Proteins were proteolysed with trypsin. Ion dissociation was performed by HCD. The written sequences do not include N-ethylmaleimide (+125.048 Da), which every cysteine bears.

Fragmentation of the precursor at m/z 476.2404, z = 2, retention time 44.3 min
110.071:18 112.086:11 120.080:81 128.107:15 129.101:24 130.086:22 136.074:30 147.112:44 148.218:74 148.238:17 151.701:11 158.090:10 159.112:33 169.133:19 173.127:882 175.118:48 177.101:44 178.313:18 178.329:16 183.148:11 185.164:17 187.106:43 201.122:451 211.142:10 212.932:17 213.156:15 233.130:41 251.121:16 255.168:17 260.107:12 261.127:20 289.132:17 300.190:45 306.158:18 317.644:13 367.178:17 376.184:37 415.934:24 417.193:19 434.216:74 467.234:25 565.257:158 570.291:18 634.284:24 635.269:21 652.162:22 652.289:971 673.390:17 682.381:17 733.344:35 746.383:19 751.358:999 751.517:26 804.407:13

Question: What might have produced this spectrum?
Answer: SLVSMQMR
Confidence: very strong, 99%

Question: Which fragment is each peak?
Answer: 751.358 (y6), 652.289 (y5), 173.127 (a2), 201.122 (b2), 565.257 (y4), 434.216 (y3), 175.118 (y1), 300.190 (b3), 187.106 (internal VS), 376.184 (y6^2), 733.344 (y6-H2O), 159.112 (internal VS-CO), 467.234 (precursor-H2O^2), 634.284 (y5-H2O), 635.269 (y5-NH3), 417.193 (y3-NH3), 306.158 (y2), 289.132 (y2-NH3), 367.178 (y6-H2O^2), 317.644 (y5-H2O^2), 260.107 (internal MQ), 112.086 (Imm-R-NH3), 158.090 (y1-NH3)

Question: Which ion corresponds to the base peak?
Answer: Ion: y6. m/z: 751.358. Corresponds to the last 6 residues (VSMQMR), charge 1+.